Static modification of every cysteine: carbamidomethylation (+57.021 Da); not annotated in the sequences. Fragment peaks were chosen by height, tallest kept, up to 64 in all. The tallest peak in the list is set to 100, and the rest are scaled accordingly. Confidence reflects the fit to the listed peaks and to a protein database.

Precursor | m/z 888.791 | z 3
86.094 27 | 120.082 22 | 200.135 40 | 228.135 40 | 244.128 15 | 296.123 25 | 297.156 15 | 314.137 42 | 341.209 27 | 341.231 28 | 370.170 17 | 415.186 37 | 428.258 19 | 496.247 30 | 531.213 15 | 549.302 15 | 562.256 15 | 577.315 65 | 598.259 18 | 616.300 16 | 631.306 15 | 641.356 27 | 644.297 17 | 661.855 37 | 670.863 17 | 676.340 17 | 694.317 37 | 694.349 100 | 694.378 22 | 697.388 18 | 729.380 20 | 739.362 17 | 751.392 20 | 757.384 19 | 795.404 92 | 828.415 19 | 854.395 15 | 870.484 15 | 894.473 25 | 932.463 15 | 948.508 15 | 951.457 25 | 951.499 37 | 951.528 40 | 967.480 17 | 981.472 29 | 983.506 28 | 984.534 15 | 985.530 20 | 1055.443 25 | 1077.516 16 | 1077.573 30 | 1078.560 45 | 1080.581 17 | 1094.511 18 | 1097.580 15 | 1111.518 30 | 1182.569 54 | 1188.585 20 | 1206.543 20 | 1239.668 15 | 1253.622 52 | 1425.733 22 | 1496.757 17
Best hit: NILSNVDDILAATAAACGVTPTDFSK
How sure: probable, 90%
Formula: C114H186N30O41S
Calculated mass: 2663.3112 Da
Intensity explained: 42%
Protein: Glutamine and serine-rich protein 1 (QSER1, Q2KHR3)
Position in protein: 846-871
Measured neutral mass: 2663.351 Da
Order not fixed by the main ion series: N1-I2, L3-S4, N5-V6, D7-L10, T13-A15, P21-T22, D23-K26
Peak assignments: 496.247 (y(4)), 694.349 (y(6)), 795.404 (y(7)), 894.473 (y(8)), 951.499 (y(9)), 1111.518 (y(10)), 1182.569 (y(11)), 228.135 (b(2)), 428.258 (b(4)), 641.356 (b(6)), 1097.580 (b(10)), 1239.668 (b(12)), 676.340 (y(6)-H2O), 1094.511 (y(10)-NH3), 739.362 (b(7)-NH3), 854.395 (b(8)-NH3), 967.480 (b(9)-NH3), 1080.581 (b(10)-NH3), 314.137 (int(PTD)), 415.186 (int(TPTD)), 86.094 (imm(L/I)), 120.082 (imm(F))

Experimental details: Species: Homo sapiens. Experimental condition: strain: 414C2 induced pluripotent stem cell line; material: cells. Peptides were produced with trypsin as the protease. The mass spectrometer was TripleTOF 5600.